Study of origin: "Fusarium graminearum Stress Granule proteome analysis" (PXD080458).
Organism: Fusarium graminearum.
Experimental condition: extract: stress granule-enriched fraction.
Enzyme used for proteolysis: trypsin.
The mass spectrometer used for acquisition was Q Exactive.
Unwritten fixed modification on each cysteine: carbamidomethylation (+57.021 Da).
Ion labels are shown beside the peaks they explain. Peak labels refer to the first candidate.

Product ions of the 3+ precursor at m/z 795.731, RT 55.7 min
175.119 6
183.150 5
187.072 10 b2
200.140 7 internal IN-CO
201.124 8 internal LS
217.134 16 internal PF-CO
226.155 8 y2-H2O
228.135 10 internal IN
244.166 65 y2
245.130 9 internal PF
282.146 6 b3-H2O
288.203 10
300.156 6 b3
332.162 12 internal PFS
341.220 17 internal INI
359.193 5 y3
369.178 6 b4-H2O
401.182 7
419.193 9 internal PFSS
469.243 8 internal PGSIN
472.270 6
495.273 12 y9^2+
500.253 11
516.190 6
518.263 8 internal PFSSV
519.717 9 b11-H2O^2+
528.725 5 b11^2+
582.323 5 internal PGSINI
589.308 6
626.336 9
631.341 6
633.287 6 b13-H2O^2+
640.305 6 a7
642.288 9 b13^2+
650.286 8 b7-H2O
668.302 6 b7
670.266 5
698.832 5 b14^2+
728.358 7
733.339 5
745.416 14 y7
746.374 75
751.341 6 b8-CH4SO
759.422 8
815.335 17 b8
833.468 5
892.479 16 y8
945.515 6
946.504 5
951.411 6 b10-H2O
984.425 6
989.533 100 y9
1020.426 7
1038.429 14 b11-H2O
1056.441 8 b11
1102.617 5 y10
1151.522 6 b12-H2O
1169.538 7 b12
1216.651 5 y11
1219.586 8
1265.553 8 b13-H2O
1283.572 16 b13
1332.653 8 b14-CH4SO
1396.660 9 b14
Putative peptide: EGLSSGHM[Oxidation]PGSINIPFSSVLDPK - almost certain, 99%
Formula: C104H165N27O35S
Explained intensity: 71%
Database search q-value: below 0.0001
Protein match: Rhodanese domain-containing protein (FUG_LOCUS289738, A0A2H3GCZ0)
Protein's organism: Gibberella zeae
Measured neutral mass: 2384.171 Da